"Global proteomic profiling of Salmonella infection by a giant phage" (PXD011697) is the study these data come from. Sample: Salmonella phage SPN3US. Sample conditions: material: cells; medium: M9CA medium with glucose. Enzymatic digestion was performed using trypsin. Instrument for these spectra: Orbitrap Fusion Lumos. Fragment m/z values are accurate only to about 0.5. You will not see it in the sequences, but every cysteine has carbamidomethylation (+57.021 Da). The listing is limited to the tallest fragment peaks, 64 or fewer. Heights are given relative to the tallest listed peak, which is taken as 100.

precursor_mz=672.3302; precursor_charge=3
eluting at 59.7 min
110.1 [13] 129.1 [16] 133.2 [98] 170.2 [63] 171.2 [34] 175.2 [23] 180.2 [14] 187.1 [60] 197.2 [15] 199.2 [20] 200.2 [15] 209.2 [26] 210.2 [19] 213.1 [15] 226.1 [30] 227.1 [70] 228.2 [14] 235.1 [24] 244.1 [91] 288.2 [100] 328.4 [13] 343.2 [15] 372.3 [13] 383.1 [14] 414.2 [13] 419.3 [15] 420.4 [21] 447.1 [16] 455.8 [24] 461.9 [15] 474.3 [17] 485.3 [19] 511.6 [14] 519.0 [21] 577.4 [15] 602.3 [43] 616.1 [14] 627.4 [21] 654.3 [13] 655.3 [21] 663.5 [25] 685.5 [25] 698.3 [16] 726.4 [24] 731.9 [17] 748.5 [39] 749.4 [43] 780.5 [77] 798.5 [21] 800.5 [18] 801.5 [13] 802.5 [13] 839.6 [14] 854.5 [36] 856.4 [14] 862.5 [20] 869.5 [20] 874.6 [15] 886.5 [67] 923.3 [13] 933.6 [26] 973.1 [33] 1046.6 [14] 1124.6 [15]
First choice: DQPDPHHAALALM(ox)QADLR, confident
Error: -0.1 ppm
Explained intensity: 42%
Neutral mass: 2013.969 Da
Peak assignments:
110.1 [13] [imm H] 129.1 [16] [?] 133.2 [98] [?] 170.2 [63] [?] 171.2 [34] [?] 175.2 [23] [y1] 180.2 [14] [?] 187.1 [60] [?] 197.2 [15] [?] 199.2 [20] [?] 200.2 [15] [?] 209.2 [26] [?] 210.2 [19] [?] 213.1 [15] [?] 226.1 [30] [b2-H2O] 227.1 [70] [b2-NH3] 228.2 [14] [?] 235.1 [24] [?] 244.1 [91] [b2] 288.2 [100] [y2] 328.4 [13] [?] 343.2 [15] [?] 372.3 [13] [?] 383.1 [14] [?] 414.2 [13] [b7++] 419.3 [15] [?] 420.4 [21] [?] 447.1 [16] [?] 455.8 [24] [?] 461.9 [15] [?] 474.3 [17] [y4] 485.3 [19] [b9++] 511.6 [14] [?] 519.0 [21] [?] 577.4 [15] [b11++] 602.3 [43] [y5] 616.1 [14] [?] 627.4 [21] [?] 654.3 [13] [?] 655.3 [21] [?] 663.5 [25] [y12++] 685.5 [25] [?] 698.3 [16] [?] 726.4 [24] [?] 731.9 [17] [y13++] 748.5 [39] [?] 749.4 [43] [y6] 780.5 [77] [y14++] 798.5 [21] [?] 800.5 [18] [?] 801.5 [13] [?] 802.5 [13] [?] 839.6 [14] [?] 854.5 [36] [?] 856.4 [14] [?] 862.5 [20] [y7] 869.5 [20] [?] 874.6 [15] [?] 886.5 [67] [y16++] 923.3 [13] [?] 933.6 [26] [y8] 973.1 [33] [?] 1046.6 [14] [y9] 1124.6 [15] [?]